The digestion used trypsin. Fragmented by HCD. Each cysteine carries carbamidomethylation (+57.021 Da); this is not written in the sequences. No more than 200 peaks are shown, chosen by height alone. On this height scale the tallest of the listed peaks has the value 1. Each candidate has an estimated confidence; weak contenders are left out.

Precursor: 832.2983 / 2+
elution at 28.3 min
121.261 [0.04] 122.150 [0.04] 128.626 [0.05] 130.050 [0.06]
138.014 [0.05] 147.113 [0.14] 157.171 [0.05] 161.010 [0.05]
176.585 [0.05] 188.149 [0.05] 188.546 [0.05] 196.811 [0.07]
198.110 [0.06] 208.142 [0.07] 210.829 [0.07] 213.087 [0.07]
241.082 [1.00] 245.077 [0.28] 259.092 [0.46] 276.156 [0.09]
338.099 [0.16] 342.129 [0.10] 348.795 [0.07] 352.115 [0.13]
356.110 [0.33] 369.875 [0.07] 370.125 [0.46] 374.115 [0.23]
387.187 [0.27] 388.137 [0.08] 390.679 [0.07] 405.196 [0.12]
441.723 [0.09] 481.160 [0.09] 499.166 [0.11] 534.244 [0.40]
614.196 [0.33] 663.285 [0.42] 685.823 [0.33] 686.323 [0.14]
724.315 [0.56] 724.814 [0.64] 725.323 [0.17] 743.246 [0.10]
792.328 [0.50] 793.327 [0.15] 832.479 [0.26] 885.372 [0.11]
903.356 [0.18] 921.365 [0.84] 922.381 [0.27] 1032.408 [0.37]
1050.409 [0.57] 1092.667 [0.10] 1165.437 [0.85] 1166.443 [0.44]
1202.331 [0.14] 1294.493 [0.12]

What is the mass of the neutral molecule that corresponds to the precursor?
1662.582 Da, which is the difference m/z − 1.00728 multiplied by 2.

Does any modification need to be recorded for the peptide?
Yes, it bears cyclisation to pyroglutamate on the N-terminus.

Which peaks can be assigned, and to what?
147.113 [y1]; 213.087 [a2]; 241.082 [b2]; 245.077 [internal-ED]; 259.092 [internal-EE]; 276.156 [y2]; 342.129 [a3]; 352.115 [b3-H2O]; 370.125 [b3]; 387.187 [y3-H2O]; 388.137 [internal-EEE]; 405.196 [y3]; 481.160 [b4-H2O]; 499.166 [b4]; 534.244 [y4]; 614.196 [b5]; 663.285 [y5]; 743.246 [b6]; 792.328 [y6]; 793.327 [y6 13C]; 903.356 [y7-H2O]; 921.365 [y7]; 1032.408 [y8-H2O]; 1050.409 [y8]; 1165.437 [y9]; 1166.443 [y9 13C]; 1294.493 [y10]

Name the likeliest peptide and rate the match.
#1 (pyro)-QEEEDEEEEEEEK [90%]